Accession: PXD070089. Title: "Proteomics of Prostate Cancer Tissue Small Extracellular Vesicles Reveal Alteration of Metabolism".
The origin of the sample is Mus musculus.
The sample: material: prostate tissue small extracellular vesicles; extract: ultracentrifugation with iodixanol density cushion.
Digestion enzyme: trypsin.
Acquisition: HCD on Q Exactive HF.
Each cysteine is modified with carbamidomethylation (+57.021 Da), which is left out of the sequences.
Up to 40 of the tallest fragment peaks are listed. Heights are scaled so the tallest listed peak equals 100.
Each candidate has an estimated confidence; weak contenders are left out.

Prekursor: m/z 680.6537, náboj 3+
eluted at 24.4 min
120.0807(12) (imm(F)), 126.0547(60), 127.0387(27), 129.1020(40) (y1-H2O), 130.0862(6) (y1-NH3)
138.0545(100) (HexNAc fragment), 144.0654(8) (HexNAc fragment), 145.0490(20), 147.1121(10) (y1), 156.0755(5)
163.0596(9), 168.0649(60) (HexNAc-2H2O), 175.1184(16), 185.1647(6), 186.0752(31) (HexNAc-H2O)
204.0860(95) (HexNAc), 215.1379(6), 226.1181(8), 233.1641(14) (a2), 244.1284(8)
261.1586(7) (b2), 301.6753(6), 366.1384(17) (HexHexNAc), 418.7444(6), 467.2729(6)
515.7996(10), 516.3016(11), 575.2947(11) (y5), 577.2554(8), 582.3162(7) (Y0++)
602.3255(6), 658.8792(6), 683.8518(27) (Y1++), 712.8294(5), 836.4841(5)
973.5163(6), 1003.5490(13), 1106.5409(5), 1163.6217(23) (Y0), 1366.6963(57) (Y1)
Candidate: IFTN[+876.3223]ISGHFK (90%)
Mass error: +1.7 ppm
Share of listed intensity explained: 67%
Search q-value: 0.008
Precursor neutral mass: 2038.939 Da